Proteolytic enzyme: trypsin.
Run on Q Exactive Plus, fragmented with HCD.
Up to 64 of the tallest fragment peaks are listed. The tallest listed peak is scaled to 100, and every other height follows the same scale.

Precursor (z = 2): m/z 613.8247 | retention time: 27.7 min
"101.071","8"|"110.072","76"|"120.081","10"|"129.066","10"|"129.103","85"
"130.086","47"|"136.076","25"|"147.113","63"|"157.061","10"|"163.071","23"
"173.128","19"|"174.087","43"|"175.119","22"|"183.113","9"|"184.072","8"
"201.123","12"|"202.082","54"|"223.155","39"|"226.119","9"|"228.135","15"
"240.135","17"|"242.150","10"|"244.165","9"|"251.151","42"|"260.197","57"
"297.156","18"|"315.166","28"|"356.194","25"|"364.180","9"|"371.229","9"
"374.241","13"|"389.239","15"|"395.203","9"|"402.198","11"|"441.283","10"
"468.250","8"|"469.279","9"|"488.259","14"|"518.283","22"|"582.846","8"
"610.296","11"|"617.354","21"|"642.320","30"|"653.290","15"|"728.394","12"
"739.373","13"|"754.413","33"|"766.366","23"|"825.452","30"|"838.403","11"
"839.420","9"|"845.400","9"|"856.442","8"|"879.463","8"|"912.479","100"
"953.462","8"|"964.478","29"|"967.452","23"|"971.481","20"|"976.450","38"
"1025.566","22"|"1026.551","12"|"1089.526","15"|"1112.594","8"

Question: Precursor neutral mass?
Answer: 1225.635 Da, which is the difference m/z − 1.00728 multiplied by 2.

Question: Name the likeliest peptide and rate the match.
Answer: NIHGTVSEQ[+0.9840]LK, 0.95 or NIHGTSVEQ[+0.9840]LK, 0.05

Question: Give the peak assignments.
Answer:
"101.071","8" [n/a]|"110.072","76" [immonium H]|"120.081","10" [n/a]|"129.066","10" [n/a]|"129.103","85" [y1-18]
"130.086","47" [y1-17]|"136.076","25" [n/a]|"147.113","63" [y1]|"157.061","10" [n/a]|"163.071","23" [n/a]
"173.128","19" [n/a]|"174.087","43" [n/a]|"175.119","22" [n/a]|"183.113","9" [n/a]|"184.072","8" [n/a]
"201.123","12" [n/a]|"202.082","54" [n/a]|"223.155","39" [n/a]|"226.119","9" [n/a]|"228.135","15" [b2]
"240.135","17" [n/a]|"242.150","10" [n/a]|"244.165","9" [n/a]|"251.151","42" [n/a]|"260.197","57" [y2]
"297.156","18" [n/a]|"315.166","28" [n/a]|"356.194","25" [n/a]|"364.180","9" [n/a]|"371.229","9" [y3-18]
"374.241","13" [n/a]|"389.239","15" [y3]|"395.203","9" [HGTV internal]|"402.198","11" [n/a]|"441.283","10" [n/a]
"468.250","8" [n/a]|"469.279","9" [n/a]|"488.259","14" [n/a]|"518.283","22" [y4]|"582.846","8" [n/a]
"610.296","11" [n/a]|"617.354","21" [n/a]|"642.320","30" [n/a]|"653.290","15" [n/a]|"728.394","12" [n/a]
"739.373","13" [n/a]|"754.413","33" [n/a]|"766.366","23" [n/a]|"825.452","30" [n/a]|"838.403","11" [b8]
"839.420","9" [n/a]|"845.400","9" [n/a]|"856.442","8" [n/a]|"879.463","8" [n/a]|"912.479","100" [n/a]
"953.462","8" [n/a]|"964.478","29" [n/a]|"967.452","23" [b9]|"971.481","20" [n/a]|"976.450","38" [n/a]
"1025.566","22" [n/a]|"1026.551","12" [n/a]|"1089.526","15" [n/a]|"1112.594","8" [y10]